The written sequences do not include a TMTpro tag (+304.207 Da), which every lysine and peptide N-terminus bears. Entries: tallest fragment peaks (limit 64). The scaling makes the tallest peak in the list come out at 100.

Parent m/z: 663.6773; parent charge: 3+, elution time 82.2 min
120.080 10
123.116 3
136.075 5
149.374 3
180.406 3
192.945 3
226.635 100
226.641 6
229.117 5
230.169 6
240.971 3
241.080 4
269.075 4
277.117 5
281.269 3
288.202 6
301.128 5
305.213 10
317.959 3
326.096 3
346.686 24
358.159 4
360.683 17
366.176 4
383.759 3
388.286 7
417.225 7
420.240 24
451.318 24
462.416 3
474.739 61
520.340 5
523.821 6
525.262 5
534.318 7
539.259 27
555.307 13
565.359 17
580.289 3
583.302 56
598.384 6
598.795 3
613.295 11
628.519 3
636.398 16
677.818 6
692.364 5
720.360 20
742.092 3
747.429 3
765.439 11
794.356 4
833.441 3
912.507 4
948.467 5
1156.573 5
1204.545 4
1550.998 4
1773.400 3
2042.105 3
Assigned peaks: 451.318 -> y1, 565.359 -> y2, 636.398 -> y3, 765.439 -> y4, 912.507 -> y5, 1156.573 -> y7, 420.240 -> b1, 583.302 -> b2, 720.360 -> b3, 360.683 -> b3++, 833.441 -> b4, 417.225 -> b4++, 948.467 -> b5, 474.739 -> b5++, 539.259 -> b6++, 747.429 -> y4-H2O, 555.307 -> a2, 692.364 -> a3, 229.117 -> LD internal, 277.117 -> EF internal, 301.128 -> YH internal, 358.159 -> LDE internal, 366.176 -> HLD internal, 120.080 -> immonium F, 136.075 -> immonium Y, 305.213 -> intact tag
Peptide: DYHLDEFEANK, 0.99
Modified residues: only the fixed ones; Chemical formula: C77[13C]14H135N17[15N]4O28; Theoretical neutral mass: 1988.0137 Da; Precursor error: -1.8 ppm; Matched intensity: 58%; Backbone bonds with an ion: 10 of 10; Organism: Mus musculus; Stretches of unproven order: none

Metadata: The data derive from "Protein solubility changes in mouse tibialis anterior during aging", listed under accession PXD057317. The specimen is from Mus musculus. The study examines age-related changes in protein solubility (the insoluble proteome) in mouse tibialis anterior muscle. Soluble and insoluble tissue fractions from mice of different ages were labelled with 18-plex TMT, pooled, and fractionated before LC-MS/MS. Experimental condition: material: tibialis anterior muscle; fraction: 54. Digestion: trypsin. Spectra from Orbitrap Exploris 480, fragmentation method HCD.